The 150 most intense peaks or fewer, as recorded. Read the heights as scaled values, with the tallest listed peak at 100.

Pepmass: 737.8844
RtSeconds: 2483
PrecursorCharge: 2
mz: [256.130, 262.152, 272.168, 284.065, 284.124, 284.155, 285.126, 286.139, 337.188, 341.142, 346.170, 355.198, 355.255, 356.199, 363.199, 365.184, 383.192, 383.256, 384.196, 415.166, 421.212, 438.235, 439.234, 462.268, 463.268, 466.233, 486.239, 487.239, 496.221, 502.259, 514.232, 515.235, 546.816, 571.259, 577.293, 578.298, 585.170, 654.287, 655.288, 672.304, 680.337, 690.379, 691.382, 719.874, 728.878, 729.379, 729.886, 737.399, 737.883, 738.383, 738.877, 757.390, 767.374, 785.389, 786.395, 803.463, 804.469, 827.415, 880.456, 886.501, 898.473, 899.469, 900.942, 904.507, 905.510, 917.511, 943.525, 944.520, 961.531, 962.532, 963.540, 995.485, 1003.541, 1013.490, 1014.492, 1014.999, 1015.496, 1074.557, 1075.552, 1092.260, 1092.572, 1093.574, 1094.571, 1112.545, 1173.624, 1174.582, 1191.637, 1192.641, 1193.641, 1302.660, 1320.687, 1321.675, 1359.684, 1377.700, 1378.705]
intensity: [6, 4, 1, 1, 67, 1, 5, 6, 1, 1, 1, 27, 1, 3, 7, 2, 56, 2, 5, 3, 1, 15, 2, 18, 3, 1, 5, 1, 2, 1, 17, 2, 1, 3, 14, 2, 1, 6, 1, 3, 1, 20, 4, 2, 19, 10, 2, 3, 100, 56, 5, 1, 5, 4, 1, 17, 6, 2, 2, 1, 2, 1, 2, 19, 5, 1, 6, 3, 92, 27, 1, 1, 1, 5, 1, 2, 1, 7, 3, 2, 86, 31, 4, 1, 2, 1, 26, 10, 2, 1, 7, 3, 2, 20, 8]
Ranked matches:
  PGEVMGTLLDVTSR - 99%
PTMs: none | Chemical formula: C62H107N17O22S | Theoretical neutral mass: 1473.7497 Da | Share of listed intensity explained: 94% | Source protein: histidine kinase (MXAN_0612, Q1DEP3) | Protein positions: 145-158 | Order not shown by the fragments: S13-R14
Fragment matches:
* 256.130 = a3
* 262.152 = y2
* 284.124 = b3
* 285.126 = b3 13C
* 286.139 = int GEV
* 346.170 = y3-NH3
* 355.198 = a4
* 356.199 = a4 13C
* 363.199 = y3
* 365.184 = b4-H2O
* 383.192 = b4
* 384.196 = b4 13C
* 462.268 = y4
* 463.268 = y4 13C
* 486.239 = a5
* 487.239 = a5 13C
* 496.221 = b5-H2O
* 514.232 = b5
* 515.235 = b5 13C
* 571.259 = b6
* 577.293 = y5
* 578.298 = y5 13C
* 654.287 = b7-H2O
* 655.288 = b7-H2O 13C
* 672.304 = b7
* 690.379 = y6
* 691.382 = y6 13C
* 728.878 = precursor-H2O²⁺
* 729.379 = precursor-H2O²⁺ 13C
* 729.886 = precursor-H2O²⁺ 13C2
* 737.883 = precursor²⁺
* 738.383 = precursor²⁺ 13C
* 757.390 = a8
* 767.374 = b8-H2O
* 785.389 = b8
* 786.395 = b8 13C
* 803.463 = y7
* 804.469 = y7 13C
* 880.456 = b9-H2O
* 886.501 = y8-H2O
* 898.473 = b9
* 899.469 = b9 13C
* 904.507 = y8
* 905.510 = y8 13C
* 943.525 = y9-H2O
* 944.520 = y9-H2O 13C
* 961.531 = y9
* 962.532 = y9 13C
* 963.540 = y9 13C2
* 995.485 = b10-H2O
* 1013.490 = b10
* 1014.492 = b10 13C
* 1015.496 = b10 13C2
* 1074.557 = y10-H2O
* 1075.552 = y10-H2O 13C
* 1092.572 = y10
* 1093.574 = y10 13C
* 1094.571 = y10 13C2
* 1173.624 = y11-H2O
* 1191.637 = y11
* 1192.641 = y11 13C
* 1193.641 = y11 13C2
* 1302.660 = y12-H2O
* 1320.687 = y12
* 1359.684 = y13-H2O
* 1377.700 = y13
* 1378.705 = y13 13C

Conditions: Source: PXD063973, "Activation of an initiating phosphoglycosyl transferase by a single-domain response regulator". The origin of the sample is Myxococcus xanthus DK 1622. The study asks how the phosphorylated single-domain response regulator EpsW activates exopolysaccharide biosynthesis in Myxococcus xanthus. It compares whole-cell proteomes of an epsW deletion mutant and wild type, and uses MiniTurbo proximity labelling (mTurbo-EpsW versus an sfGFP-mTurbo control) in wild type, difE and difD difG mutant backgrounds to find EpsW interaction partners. Sample conditions: strain: DK1622 background; material: cells. Protease: trypsin. Note that the data were acquired on Orbitrap Exploris 480 with HCD fragmentation.